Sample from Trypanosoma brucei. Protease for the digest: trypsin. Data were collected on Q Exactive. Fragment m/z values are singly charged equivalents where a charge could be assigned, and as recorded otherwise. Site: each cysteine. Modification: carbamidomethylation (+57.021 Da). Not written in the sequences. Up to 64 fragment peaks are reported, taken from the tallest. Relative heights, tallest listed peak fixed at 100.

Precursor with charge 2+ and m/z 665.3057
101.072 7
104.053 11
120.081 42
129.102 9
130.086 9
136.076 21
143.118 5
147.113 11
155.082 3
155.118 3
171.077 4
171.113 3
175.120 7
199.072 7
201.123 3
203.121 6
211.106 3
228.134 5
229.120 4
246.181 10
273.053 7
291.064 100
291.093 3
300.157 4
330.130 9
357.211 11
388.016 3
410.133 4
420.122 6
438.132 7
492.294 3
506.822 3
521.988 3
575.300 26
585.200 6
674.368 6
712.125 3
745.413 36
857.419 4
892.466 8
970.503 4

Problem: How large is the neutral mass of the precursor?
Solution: 1328.597 Da, where the mass equals 2 times (m/z − 1.00728).

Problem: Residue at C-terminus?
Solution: Lysine (K)

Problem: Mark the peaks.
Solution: 147.11 y(1), 246.18 y(2), 575.30 y(5), 674.37 y(6), 745.41 y(7), 291.06 b(2), 438.13 b(3), 585.20 b(4), 129.10 y(1)-H2O, 130.09 y(1)-NH3, 357.21 y(3)-H2O, 273.05 b(2)-H2O, 420.12 b(3)-H2O, 410.13 a(3), 143.12 int. AV-CO, 171.11 int. AV, 201.12 int. EV-CO, 211.11 int. EV-H2O, 229.12 int. EV, 300.16 int. VAE, 330.13 int. AEE, 104.05 Imm-M, 120.08 Imm-F

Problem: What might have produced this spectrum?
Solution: (fo)-DM(ox)FFAVAEEVK [good, 85%]

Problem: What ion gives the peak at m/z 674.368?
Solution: The ion at m/z 674.368 is y(6), corresponding to the last 6 residues (VAEEVK), charge 1+.

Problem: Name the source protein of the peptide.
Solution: Acetyl-CoA carboxylase, putative (Tb08.10K10.720, Q57YR7), residues 239 to 249.

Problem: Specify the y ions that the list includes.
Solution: y1, y2, y5, y6 and y7.

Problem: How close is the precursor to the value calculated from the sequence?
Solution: Using the theoretical m/z of 665.3052, one obtains an error of +0.7 ppm.